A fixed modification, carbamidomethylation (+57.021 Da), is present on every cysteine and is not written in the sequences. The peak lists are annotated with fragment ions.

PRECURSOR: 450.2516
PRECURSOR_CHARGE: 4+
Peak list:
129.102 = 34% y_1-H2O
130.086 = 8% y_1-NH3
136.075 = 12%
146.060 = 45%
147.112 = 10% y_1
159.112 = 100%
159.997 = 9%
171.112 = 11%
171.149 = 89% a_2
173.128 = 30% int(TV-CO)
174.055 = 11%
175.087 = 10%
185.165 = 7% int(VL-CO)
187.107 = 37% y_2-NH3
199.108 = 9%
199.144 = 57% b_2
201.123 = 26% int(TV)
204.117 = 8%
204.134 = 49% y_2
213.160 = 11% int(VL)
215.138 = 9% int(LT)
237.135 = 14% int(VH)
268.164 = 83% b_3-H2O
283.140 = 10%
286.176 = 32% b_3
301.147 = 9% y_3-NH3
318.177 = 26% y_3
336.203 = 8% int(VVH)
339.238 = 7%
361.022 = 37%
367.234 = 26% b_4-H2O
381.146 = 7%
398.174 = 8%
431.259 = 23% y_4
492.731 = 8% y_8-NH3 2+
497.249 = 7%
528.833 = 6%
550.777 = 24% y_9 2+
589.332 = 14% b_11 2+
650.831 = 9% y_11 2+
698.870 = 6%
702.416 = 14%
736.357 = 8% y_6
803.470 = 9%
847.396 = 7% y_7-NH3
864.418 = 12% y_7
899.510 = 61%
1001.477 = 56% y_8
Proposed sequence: VVSVLTVVHQDW(kyn)LNGK (90%)
Bonds covered: 12 of 15
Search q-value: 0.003
Protein: Immunoglobulin heavy constant gamma 2 (IGHG2, P01859)
Protein positions: 181-196
Protein's organism: Homo sapiens
Stretches of unproven order: V4-L5, T6-V7

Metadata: Organism(s): Homo sapiens. Protease: trypsin. Instrument of acquisition: Q Exactive. Charge deconvolution was applied to those fragments whose charge was readable.